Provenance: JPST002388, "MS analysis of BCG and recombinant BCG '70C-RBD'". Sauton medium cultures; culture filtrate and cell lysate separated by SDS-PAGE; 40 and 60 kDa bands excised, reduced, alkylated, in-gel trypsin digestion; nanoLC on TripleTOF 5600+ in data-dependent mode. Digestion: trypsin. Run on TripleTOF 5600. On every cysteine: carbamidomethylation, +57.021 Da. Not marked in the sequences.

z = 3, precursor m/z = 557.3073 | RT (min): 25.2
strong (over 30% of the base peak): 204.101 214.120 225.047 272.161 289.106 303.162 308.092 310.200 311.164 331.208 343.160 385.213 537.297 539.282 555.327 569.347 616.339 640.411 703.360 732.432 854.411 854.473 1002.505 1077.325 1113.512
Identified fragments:
m/z 331.208: y3 +GVR
m/z 616.339: y6 +GID
m/z 703.360: y7 +S
m/z 1002.505: y10 +EGL
m/z 854.473: b9
m/z 537.297: b6-H2O
m/z 214.120: int(AAA)
m/z 343.160: int(GIDG)
Candidate: ELVAAAIEGLSGIDGVR
Reliability: 0.90
Mods: none | Matched intensity: 36% | Cleavages seen: 5 of 16 | Neutral mass: 1668.900 Da